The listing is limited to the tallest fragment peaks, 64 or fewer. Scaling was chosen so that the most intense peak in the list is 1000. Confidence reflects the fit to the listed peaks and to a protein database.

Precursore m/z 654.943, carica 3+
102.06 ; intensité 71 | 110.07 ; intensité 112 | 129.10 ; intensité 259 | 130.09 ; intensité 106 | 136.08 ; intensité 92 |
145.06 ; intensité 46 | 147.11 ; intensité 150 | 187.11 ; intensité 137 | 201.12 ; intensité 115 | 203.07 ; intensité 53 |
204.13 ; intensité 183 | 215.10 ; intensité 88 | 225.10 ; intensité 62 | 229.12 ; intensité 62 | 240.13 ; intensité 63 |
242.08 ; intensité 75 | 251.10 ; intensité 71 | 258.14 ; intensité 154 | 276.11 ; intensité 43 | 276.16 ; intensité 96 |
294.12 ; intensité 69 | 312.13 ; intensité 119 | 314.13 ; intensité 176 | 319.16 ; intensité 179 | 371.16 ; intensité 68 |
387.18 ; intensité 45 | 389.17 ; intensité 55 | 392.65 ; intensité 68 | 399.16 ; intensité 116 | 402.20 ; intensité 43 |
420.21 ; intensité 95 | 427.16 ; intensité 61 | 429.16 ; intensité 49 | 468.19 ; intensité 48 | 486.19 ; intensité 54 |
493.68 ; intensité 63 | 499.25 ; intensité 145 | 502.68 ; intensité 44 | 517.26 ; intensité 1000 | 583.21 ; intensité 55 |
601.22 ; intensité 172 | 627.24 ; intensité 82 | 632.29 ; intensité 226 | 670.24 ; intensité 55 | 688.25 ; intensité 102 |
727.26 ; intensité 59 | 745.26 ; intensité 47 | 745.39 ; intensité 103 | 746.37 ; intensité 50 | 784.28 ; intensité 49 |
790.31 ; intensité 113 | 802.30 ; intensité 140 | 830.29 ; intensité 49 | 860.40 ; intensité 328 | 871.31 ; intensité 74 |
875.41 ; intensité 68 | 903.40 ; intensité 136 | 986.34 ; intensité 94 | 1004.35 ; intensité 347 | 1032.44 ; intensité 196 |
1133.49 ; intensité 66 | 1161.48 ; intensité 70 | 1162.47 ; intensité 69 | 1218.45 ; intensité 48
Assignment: SSHSSDSGGSDVDLDPTDGK, 99%
Order not fixed by the main ion series: S1-H3, S10-D11
Matched peaks:
102.06 ; intensité 71 ? | 110.07 ; intensité 112 H immonium | 129.10 ; intensité 259 y1-H2O | 130.09 ; intensité 106 y1-NH3 | 136.08 ; intensité 92 ? |
145.06 ; intensité 46 internal-SG | 147.11 ; intensité 150 y1 | 187.11 ; intensité 137 y2-NH3 | 201.12 ; intensité 115 internal-DL-CO | 203.07 ; intensité 53 internal-SD |
204.13 ; intensité 183 y2 | 215.10 ; intensité 88 internal-DV | 225.10 ; intensité 62 internal-SH | 229.12 ; intensité 62 internal-DL | 240.13 ; intensité 63 ? |
242.08 ; intensité 75 ? | 251.10 ; intensité 71 ? | 258.14 ; intensité 154 ? | 276.11 ; intensité 43 ? | 276.16 ; intensité 96 ? |
294.12 ; intensité 69 b3-H2O | 312.13 ; intensité 119 b3 | 314.13 ; intensité 176 internal-DPT | 319.16 ; intensité 179 y3 | 371.16 ; intensité 68 internal-PTDG |
387.18 ; intensité 45 ? | 389.17 ; intensité 55 ? | 392.65 ; intensité 68 b9-H2O^2+ | 399.16 ; intensité 116 b4 | 402.20 ; intensité 43 y4-H2O |
420.21 ; intensité 95 y4 | 427.16 ; intensité 61 internal-HSSD | 429.16 ; intensité 49 internal-DPTD | 468.19 ; intensité 48 b5-H2O | 486.19 ; intensité 54 b5 |
493.68 ; intensité 63 b11-H2O^2+ | 499.25 ; intensité 145 y5-H2O | 502.68 ; intensité 44 b11^2+ | 517.26 ; intensité 1000 y5 | 583.21 ; intensité 55 b6-H2O |
601.22 ; intensité 172 b6 | 627.24 ; intensité 82 ? | 632.29 ; intensité 226 y6 | 670.24 ; intensité 55 b7-H2O | 688.25 ; intensité 102 b7 |
727.26 ; intensité 59 b8-H2O | 745.26 ; intensité 47 ? | 745.39 ; intensité 103 ? | 746.37 ; intensité 50 ? | 784.28 ; intensité 49 b9-H2O |
790.31 ; intensité 113 ? | 802.30 ; intensité 140 b9 | 830.29 ; intensité 49 ? | 860.40 ; intensité 328 y8 | 871.31 ; intensité 74 b10-H2O |
875.41 ; intensité 68 ? | 903.40 ; intensité 136 ? | 986.34 ; intensité 94 b11-H2O | 1004.35 ; intensité 347 b11 | 1032.44 ; intensité 196 ? |
1133.49 ; intensité 66 ? | 1161.48 ; intensité 70 ? | 1162.47 ; intensité 69 ? | 1218.45 ; intensité 48 b13

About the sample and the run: The sample: run type: standard. Frag. method: HCD. Material: synthetic peptides.